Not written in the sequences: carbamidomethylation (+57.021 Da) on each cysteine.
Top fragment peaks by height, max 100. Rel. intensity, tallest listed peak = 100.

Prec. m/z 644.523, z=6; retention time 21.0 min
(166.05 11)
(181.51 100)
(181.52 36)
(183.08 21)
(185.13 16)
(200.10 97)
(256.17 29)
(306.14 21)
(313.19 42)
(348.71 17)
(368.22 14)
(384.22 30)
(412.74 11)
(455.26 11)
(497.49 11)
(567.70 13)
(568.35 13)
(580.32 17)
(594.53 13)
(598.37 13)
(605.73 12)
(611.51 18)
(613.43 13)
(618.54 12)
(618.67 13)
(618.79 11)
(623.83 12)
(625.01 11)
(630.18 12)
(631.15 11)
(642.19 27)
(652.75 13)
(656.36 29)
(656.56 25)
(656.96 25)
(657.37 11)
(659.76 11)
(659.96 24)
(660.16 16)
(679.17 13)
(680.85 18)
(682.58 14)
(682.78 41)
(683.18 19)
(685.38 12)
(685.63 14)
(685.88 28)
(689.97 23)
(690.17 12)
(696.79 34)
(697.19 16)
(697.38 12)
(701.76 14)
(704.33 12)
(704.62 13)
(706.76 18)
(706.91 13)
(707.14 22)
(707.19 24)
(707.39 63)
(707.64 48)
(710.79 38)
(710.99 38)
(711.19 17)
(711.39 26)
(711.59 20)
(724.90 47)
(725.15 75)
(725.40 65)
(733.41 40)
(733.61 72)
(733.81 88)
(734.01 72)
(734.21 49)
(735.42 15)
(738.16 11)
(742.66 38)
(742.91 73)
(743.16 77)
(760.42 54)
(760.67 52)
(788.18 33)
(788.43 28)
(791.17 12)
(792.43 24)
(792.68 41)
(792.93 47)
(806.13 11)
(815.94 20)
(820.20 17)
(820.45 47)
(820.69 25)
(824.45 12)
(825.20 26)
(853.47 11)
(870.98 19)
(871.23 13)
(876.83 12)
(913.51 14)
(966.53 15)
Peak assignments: 598.37 y(5), 735.42 y(6) +H, 368.22 y(6)²⁺, 806.13 y(23)³⁺, 913.51 y(27)³⁺, 200.10 b(2) +AQ, 313.19 b(3) +L, 384.22 b(4) +A, 455.26 b(5) +A, 568.35 b(6) +L, 966.53 b(10), 183.08 b(2)-NH3
ID: AQLAALQQAAASGGHAGPHQSLALRVPGVAGLQHNLPVR
Probability: 0.90
Other possibilities: none in contention
PTMs: none
Theoretical neutral mass: 3861.0987 Da
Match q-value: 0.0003
Taxon: Chlamydomonas reinhardtii
Precursor neutral mass: 3861.094 Da

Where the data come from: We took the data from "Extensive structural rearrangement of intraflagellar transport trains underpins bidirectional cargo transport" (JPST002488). organism=Chlamydomonas reinhardtii. Deciliated cilia cross-linked in situ with 1 mM DSSO, acetone precipitated, reduced, alkylated, digested with trypsin/LysC, C18 desalted, fractionated by Superdex 30 size exclusion chromatography; Orbitrap Eclipse LC-MS with FAIMS at several compensation voltages. Conditions of this sample: strain: CC-4422 (dhc1b-3, mt+); genotype: dhc1b-3 temperature-sensitive dynein-2 heavy chain mutant; material: cilia; treatment: 34 °C for 10 hours, in situ DSSO cross-linking; medium: Tris-acetate-phosphate (TAP); extract: DSSO cross-linked peptides, size exclusion chromatography fraction; fraction: SEC B2. Protease used: trypsin. For these measurements the instrument was Orbitrap Eclipse.